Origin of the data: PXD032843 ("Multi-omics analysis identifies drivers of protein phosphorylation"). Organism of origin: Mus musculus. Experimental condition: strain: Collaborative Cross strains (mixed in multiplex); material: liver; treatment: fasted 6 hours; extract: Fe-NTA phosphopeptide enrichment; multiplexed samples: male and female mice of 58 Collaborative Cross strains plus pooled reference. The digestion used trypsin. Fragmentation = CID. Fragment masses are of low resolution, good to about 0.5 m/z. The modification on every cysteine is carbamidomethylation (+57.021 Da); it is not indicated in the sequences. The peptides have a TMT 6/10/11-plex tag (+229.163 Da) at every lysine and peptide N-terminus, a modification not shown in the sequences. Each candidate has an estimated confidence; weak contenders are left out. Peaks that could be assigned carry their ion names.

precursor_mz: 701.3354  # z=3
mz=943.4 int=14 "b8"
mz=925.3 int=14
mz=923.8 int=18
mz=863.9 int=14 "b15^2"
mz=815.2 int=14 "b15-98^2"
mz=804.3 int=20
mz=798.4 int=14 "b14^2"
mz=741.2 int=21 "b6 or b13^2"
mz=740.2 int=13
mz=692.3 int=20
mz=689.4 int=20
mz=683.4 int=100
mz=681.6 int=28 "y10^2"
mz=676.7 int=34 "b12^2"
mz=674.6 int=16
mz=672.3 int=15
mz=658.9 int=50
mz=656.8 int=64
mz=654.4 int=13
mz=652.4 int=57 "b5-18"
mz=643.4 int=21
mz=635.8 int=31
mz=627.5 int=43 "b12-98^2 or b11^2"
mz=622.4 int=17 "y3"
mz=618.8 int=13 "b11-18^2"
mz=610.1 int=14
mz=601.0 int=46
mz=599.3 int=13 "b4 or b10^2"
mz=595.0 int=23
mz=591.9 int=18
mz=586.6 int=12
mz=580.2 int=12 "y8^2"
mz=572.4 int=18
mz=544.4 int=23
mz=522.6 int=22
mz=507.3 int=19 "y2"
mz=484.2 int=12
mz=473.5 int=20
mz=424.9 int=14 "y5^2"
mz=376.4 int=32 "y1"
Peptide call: ALGQAASDSS(+79.97)GPEDMK
How sure: weak
Other contenders: ALGQAASDS(+79.97)SGPEDMK [very weak]; ALGQAAS(+79.97)DSSGPEDMK [very weak]
Protein match: BOS complex subunit NOMO1 (Nomo1, Q6GQT9)
Position in protein: 1188-1203